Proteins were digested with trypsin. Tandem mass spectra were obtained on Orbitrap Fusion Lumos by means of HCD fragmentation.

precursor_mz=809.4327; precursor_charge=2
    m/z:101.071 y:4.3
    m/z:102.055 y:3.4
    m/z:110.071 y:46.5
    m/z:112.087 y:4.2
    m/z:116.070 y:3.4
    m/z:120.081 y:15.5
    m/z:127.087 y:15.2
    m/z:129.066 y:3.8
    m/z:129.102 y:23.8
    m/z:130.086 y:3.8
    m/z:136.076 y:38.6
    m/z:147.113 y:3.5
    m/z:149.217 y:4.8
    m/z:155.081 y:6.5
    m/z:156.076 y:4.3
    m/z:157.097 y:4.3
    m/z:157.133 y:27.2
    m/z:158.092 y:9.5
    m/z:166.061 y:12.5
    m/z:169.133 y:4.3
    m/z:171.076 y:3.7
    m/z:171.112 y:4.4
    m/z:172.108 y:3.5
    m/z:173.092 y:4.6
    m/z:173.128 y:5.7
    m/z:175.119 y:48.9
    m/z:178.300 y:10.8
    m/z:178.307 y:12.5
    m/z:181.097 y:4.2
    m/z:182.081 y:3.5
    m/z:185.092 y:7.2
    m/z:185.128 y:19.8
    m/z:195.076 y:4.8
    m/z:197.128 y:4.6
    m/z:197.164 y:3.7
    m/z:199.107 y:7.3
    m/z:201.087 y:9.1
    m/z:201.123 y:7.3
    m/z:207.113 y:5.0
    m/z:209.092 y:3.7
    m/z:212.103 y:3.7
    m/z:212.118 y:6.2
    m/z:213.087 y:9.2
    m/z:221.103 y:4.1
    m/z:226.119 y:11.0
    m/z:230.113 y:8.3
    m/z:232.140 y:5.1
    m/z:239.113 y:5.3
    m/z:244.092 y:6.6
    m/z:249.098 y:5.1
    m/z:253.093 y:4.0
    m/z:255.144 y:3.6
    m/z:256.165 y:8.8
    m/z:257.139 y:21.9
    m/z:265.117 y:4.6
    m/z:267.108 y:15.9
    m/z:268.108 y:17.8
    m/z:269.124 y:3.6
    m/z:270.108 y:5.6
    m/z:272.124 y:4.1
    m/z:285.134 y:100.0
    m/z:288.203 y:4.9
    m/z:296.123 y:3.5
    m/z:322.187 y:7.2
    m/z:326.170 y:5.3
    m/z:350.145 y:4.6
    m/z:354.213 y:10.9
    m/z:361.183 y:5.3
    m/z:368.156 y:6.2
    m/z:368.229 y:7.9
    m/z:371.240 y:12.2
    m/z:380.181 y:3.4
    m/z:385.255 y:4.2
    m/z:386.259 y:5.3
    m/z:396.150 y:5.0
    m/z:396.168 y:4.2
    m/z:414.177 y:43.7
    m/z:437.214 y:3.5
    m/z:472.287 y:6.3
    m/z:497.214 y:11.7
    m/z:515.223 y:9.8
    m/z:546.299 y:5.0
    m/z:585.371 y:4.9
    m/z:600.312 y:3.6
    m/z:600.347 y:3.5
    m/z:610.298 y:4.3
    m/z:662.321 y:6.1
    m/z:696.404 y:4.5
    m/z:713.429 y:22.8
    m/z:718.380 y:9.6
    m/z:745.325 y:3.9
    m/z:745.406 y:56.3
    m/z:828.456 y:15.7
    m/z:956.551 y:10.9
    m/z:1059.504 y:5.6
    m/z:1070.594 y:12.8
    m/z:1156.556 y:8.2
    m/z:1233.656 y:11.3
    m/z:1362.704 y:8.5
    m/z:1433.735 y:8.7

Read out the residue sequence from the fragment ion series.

From precursor m/z 809.4327 and charge 2+, the neutral mass comes to 1616.851 Da.

y series, C-terminal residue first, counted from water plus a proton (19.018):
y1 175.119: +156.101 = R
y3 371.240: +196.121 = perhaps P + V (order unknown)
y4 472.287: +101.047 = T
y5 585.371: +113.084 = L/I
y6 713.429: +128.058 = Q
y7 828.456: +115.027 = D
y8 956.551: +128.095 = K
y9 1070.594: +114.043 = N
y10 1233.656: +163.062 = Y
y11 1362.704: +129.048 = E
y12 1433.735: +71.031 = A
Step from the final y ion to the whole peptide (MH+): 184.12 = perhaps A + L/I (order unknown)

b series, read from the N-terminus, beginning at a proton (1.007):
b2 185.128: +184.121 = perhaps A + L/I (order unknown)
b3 256.165: +71.037 = A

These singly charged ions give only part of the sequence: <gap 184.121>AEYNKDQLT<gap 196.121>R. Mass does not tell L from I, so L stands for either.

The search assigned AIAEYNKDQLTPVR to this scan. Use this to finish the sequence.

184.121 = AI (calculated 184.121)
196.121 = PV (calculated 196.121)
Total: 1616.852 Da calculated, 1616.851 Da from the precursor.

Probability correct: 0.99
Identified fragments: 175.12 [y1], 371.24 [y3], 472.29 [y4], 585.37 [y5], 713.43 [y6], 828.46 [y7], 956.55 [y8], 1070.59 [y9], 1233.66 [y10], 1362.70 [y11], 1433.74 [y12], 185.13 [b2], 256.17 [b3], 158.09 [y1-NH3], 354.21 [y3-NH3], 696.40 [y6-NH3], 157.13 [a2], 101.07 [immonium Q], 102.06 [immonium E], 112.09 [immonium R-NH3], 136.08 [immonium Y]